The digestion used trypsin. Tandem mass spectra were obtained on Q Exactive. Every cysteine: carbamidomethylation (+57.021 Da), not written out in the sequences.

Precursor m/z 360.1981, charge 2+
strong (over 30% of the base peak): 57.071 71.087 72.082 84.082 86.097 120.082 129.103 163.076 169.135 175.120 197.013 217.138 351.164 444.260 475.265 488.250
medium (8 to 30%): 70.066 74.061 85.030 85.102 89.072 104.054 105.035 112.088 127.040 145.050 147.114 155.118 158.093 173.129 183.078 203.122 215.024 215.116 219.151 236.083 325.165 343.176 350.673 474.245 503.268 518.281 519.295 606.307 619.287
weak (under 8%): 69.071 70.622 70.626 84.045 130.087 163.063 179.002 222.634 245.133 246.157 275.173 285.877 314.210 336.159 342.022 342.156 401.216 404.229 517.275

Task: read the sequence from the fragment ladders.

Precursor: m/z 360.1981; charge: 2+; neutral mass: 718.382 Da.

y series | from C-terminus | start H2O + H+ (19.018):
y1 175.120: +156.102 = R
y2 246.157: +71.037 = A
y4 404.229: +158.072 = possibly A + S, or G + T (order not shown)
y5 475.265: +71.036 = A
y6 606.307: +131.042 = M
Last y -> MH+ (whole peptide): 113.08 = L/I

In the b series, reading runs from the N-terminus and begins at a proton (1.007):
b2 245.133: +244.126 = possibly F + P, or L/I + M (order not shown)
b? 474.245: +229.112 = possibly Q + T (order not shown)
From the last b ion to the whole peptide (MH+ - H2O): 227.13 = possibly A + R, or L/I + N, or Q + V (order not shown)

Sequence with mass gaps: LMA[158.072]AR. L stands for leucine or isoleucine, which have the same mass.

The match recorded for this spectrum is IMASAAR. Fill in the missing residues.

Gap 158.072 -> SA (158.069)
Total: 718.380 Da calculated, 718.382 Da from the precursor.

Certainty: firm, 99%
Assigned peaks:
86.097  imm L/I
475.265  y5
175.120  y1
217.138  a2
606.307  y6
158.093  y1-NH3
474.245  b5
104.054  imm M
112.088  imm R-NH3
404.229  y4
245.133  b2
246.157  y2